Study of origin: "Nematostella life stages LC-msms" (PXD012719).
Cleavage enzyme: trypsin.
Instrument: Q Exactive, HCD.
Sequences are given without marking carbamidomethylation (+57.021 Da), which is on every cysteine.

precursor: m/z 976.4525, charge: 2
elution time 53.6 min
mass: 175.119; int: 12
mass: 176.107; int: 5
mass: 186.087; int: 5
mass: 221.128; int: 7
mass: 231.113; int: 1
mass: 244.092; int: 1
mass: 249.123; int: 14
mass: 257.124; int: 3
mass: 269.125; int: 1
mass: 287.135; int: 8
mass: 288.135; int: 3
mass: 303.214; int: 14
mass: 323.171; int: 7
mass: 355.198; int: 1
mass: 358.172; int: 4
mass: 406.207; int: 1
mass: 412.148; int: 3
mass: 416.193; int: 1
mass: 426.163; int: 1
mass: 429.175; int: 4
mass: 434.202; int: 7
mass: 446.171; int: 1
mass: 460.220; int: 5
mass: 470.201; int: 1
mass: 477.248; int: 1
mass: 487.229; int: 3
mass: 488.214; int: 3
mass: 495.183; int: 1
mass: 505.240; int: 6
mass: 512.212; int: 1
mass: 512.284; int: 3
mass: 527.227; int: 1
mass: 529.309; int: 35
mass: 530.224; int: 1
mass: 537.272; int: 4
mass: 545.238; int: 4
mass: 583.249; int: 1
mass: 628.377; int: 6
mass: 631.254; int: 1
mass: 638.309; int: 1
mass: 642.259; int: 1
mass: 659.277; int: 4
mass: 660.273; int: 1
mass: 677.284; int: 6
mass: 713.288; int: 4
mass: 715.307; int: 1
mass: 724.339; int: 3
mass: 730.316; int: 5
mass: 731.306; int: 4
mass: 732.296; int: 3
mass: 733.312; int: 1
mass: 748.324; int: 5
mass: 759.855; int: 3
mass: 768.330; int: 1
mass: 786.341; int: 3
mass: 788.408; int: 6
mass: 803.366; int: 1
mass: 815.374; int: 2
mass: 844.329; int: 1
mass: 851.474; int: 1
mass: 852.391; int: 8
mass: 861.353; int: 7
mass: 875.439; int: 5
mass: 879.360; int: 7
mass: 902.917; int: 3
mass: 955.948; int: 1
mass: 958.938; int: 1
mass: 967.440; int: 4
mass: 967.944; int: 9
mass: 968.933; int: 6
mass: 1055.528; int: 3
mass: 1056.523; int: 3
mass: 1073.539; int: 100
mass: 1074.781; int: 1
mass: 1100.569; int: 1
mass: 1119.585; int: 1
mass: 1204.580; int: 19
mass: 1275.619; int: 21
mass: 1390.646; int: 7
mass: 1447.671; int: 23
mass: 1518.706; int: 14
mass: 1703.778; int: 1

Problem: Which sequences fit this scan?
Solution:
  FTGQAGN(deam)AMPTSCVPEKR | 0.99

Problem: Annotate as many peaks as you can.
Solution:
175.119 y1
186.087 GQ internal
221.128 a2
231.113 b2-H2O
244.092 AGN(deam) internal
249.123 b2
257.124 GQA internal
269.125 TGQ-H2O internal
287.135 TGQ internal
288.135 b3-H2O
303.214 y2
355.198 PEK internal
358.172 TGQA internal
406.207 a4
416.193 b4-H2O
434.202 b4
446.171 PTSC internal
477.248 a5
487.229 b5-H2O
488.214 b5-NH3
505.240 b5
512.284 y4-NH3
529.309 y4
537.272 y9^2
545.238 b6-NH3
628.377 y5
638.309 y11^2
659.277 b7-H2O
677.284 b7
724.339 y13^2
730.316 b8-H2O
731.306 b8-NH3
748.324 b8
759.855 y14^2
788.408 y6
815.374 y15-NH3^2
852.391 y16^2
861.353 b9-H2O
875.439 y7
879.360 b9
902.917 y17^2
967.440 p-H2O^2
967.944 p-NH3^2
1055.528 y9-H2O
1056.523 y9-NH3
1073.539 y9
1204.580 y10
1275.619 y11
1390.646 y12
1447.671 y13
1518.706 y14
1703.778 y16